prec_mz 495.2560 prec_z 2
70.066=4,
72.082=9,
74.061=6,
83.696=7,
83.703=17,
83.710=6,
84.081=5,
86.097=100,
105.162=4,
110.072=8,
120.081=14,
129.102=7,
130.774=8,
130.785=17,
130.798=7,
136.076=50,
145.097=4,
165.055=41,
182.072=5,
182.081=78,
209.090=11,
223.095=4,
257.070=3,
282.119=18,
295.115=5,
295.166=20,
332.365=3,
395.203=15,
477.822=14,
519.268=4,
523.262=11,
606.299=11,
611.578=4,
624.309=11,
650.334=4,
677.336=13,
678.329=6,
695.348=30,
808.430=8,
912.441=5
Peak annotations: y1 at 182.081, y2 at 295.166, b3 at 282.119, b4 at 395.203, b5 at 523.262, b6 at 624.309, b7 at 695.348, b8 at 808.430, b6-18 at 606.299, b7-18 at 677.336, imm. T at 74.061, imm. L/I at 86.097, imm. H at 110.072, imm. Y at 136.076
Assignment: SGHIQTALY
Probability correct: 99%
Chemical formula: C44H68N12O14 | Calculated mass: 988.4978 Da | Intensity explained: 64% | Bond coverage: 6 of 8 | Source protein: Monoacylglycerol lipase ABHD2 (ABHD2, P08910) | Order taken from the database: S1-H3

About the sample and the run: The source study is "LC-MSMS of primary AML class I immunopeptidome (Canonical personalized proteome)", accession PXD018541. The sample is from Homo sapiens. Recorded for this sample: material: leukemic blasts; clinical group: acute myeloid leukemia; extract: MHC class I peptides. No protease was added before measurement. MS instrument: Q Exactive HF.